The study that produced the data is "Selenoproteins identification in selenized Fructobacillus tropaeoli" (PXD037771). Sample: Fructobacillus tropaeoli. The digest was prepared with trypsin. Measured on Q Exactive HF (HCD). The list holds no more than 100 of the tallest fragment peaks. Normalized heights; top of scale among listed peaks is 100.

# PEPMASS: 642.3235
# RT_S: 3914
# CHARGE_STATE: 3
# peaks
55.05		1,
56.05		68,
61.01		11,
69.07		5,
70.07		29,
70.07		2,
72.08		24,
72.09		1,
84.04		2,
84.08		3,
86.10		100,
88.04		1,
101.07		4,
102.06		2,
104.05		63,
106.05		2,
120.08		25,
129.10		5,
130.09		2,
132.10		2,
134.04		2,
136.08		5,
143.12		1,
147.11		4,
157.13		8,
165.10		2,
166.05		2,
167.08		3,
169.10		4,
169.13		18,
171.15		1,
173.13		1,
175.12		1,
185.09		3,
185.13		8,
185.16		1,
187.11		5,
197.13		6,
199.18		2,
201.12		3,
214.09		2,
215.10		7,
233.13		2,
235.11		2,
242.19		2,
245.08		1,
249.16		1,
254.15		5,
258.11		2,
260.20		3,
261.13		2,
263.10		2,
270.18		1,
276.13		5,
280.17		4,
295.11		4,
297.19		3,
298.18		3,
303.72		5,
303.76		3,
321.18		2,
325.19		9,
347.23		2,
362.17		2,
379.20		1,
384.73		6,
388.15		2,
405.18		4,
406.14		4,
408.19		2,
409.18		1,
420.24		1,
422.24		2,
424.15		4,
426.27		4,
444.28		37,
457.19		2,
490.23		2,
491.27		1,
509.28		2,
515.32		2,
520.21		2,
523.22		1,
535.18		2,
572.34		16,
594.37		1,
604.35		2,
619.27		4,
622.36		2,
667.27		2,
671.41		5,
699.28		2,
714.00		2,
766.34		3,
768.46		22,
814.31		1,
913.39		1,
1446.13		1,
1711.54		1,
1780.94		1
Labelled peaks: 86.10 -> imm. L/I; 104.05 -> imm. M; 444.28 -> y4; 70.07 -> imm. P; 120.08 -> imm. F; 72.08 -> imm. V; 768.46 -> y8; 169.13 -> int(PV-CO); 572.34 -> y6; 325.19 -> int(PVGA); 215.10 -> b2; 384.73 -> y8++; 197.13 -> int(PV); 254.15 -> int(PVG); 187.11 -> a2; 276.13 -> int(FQ); 671.41 -> y7; 129.10 -> y1-H2O; 619.27 -> b5; 147.11 -> y1; 405.18 -> int(FQE); 295.11 -> int(FM[Oxidation]); 424.15 -> int(EFM[Oxidation]); 406.14 -> int(EFM[Oxidation]-H2O); 426.27 -> y4-H2O; 169.10 -> int(AP); 280.17 -> int(PSI-H2O); 101.07 -> imm. Q; 766.34 -> b6; 260.20 -> y2; 167.08 -> int(PS-H2O); 201.12 -> int(SI); 84.08 -> imm. K-NH3; 185.09 -> int(PS); 298.18 -> int(PSI); 258.11 -> int(QE); 235.11 -> int(DF-CO); 130.09 -> y1-NH3; 84.04 -> imm. E-H2O; 261.13 -> int(M[Oxidation]I); 515.32 -> y5; 102.06 -> imm. E; 347.23 -> y3; 233.13 -> int(M[Oxidation]I-CO); 520.21 -> int(DFQE); 242.19 -> y2-H2O; 263.10 -> int(DF); 490.23 -> b4; 509.28 -> int(PVGAPS); 362.17 -> b3; 422.24 -> int(PVGAP); 173.13 -> int(SI-CO); 88.04 -> imm. D; 249.16 -> y5-H2O++
Ranked matches: {"VDFQEFM[Oxidation]IMPVGAPSIK": "95%"}
Elemental formula: C88H137N19O25S2 | Calculated mass: 1923.9474 Da | Cleavages seen: 13 of 16 | Taxon: Fructobacillus tropaeoli | Measured neutral mass: 1923.949 Da